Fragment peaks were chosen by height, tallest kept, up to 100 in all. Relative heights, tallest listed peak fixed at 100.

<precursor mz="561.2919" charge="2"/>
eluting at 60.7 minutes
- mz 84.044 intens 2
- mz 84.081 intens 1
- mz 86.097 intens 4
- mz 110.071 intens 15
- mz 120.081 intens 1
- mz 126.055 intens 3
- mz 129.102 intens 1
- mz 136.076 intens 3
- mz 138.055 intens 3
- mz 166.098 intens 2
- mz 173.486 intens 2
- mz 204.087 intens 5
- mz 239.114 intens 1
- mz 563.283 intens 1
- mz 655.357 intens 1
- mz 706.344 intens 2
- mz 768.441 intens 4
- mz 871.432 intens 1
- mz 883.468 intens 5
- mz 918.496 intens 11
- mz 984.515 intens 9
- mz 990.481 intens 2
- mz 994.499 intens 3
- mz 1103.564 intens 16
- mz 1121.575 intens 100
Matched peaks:
* 86.097 = Imm-L/I
* 110.071 = Imm-H
* 120.081 = Imm-F
* 136.076 = Imm-Y
* 239.114 = b2
* 768.441 = y6
* 883.468 = y7
* 984.515 = y8
* 990.481 = b8
* 1121.575 = p
Interpretation: HTDGRIFYI, very high, 99%
Elemental formula: C52H76N14O14 | Precursor mass error: +2.4 ppm | Matched intensity: 73% | Source protein: E3 ubiquitin-protein ligase NEDD4 (NEDD4, P46934) | Location: 903-911 | Species: Homo sapiens | Observed mass: 1120.569 Da

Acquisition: The origin of the sample is Homo sapiens. Recorded for this sample: run type: fraction series; strain: SK-N-MC expressing HLA-A*02:01; material: cells; health: Ewing sarcoma; treatment: untreated; extract: HLA class I peptides (bb7.2 immunoprecipitation); fraction: 6. A protease was not used on the sample before the peptides were measured. The mass spectrometer was Orbitrap Fusion.